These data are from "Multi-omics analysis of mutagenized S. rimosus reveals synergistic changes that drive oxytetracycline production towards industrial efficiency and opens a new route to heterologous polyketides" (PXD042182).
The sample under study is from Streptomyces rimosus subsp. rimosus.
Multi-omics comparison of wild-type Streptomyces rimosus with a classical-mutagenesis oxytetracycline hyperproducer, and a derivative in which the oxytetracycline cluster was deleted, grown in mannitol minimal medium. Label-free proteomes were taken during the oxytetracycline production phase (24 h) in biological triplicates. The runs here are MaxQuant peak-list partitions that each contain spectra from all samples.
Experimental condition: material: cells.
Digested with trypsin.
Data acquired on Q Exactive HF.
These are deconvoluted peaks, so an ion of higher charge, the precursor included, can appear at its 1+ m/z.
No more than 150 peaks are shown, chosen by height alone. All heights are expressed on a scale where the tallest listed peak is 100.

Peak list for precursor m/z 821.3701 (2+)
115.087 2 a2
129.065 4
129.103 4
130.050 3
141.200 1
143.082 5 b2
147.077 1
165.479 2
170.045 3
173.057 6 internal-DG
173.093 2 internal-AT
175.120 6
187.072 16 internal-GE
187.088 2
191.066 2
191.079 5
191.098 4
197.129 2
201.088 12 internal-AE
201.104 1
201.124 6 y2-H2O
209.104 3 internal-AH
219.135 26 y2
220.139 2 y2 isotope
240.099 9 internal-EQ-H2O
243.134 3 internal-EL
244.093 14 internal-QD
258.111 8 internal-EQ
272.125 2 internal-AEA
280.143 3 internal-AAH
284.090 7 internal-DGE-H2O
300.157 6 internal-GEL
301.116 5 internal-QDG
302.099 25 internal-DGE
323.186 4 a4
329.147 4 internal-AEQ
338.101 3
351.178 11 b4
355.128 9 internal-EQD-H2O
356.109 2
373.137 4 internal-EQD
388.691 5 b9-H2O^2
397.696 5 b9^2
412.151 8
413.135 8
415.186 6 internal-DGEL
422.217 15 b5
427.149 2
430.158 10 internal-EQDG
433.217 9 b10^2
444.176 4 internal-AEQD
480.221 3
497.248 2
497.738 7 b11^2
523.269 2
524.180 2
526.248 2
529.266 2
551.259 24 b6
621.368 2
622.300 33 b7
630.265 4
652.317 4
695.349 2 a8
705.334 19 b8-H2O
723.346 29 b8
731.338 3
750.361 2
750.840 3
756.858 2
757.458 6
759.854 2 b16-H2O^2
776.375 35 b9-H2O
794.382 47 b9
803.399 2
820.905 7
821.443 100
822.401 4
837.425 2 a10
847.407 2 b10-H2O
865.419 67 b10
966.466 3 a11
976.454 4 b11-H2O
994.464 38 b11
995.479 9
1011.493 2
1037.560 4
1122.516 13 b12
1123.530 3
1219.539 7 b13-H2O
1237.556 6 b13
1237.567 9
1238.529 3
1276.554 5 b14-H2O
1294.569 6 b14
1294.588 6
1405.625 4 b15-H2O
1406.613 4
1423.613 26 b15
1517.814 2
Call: AAAHAEATAAEQDGELS
Probability: 99%
Modified residues: none
Elemental formula: C66H104N20O29
Calculated mass: 1640.7278 Da
Matched intensity: 71%
Bond coverage: 13 of 16
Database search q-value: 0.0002
Protein match: Ribosomal silencing factor RsfS (rsfS, A0ABY3Z6R8)
Position in protein: 148-164
Protein's organism: Streptomyces rimosus
Precursor neutral mass: 1640.726 Da